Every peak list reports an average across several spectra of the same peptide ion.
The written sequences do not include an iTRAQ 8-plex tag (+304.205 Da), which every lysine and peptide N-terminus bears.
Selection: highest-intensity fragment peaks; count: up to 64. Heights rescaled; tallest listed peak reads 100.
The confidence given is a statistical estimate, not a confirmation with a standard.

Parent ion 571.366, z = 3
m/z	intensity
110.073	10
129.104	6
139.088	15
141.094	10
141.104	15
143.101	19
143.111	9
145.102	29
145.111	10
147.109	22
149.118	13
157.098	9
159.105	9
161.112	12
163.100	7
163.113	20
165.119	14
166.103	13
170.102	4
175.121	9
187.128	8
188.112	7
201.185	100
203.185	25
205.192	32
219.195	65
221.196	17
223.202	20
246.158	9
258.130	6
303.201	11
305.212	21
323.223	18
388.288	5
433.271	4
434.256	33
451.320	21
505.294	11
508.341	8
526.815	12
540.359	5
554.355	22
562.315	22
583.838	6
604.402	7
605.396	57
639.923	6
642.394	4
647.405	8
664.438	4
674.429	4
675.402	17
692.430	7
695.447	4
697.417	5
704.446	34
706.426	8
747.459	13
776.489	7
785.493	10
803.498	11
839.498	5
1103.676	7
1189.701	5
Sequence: EAGLKPGK
Probability correct: 99%
Mods: only the fixed ones
Explained intensity: 26%
Backbone bonds with an ion: 7 of 7
Protein match: Galactofuranose-binding protein YtfQ (ytfQ, P39325)
Order not shown by the fragments: none
Peak identities:
605.396: y3
434.256: b1
562.315: b3
554.355: b5++
305.212: tag ion
451.320: y1
675.402: b4
505.294: b2
303.201: y3++
246.158: y2-NH3++
647.405: a4
508.341: y2
604.402: y6++
639.923: y7++

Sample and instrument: Organism(s): Escherichia coli. Fragmentation | HCD.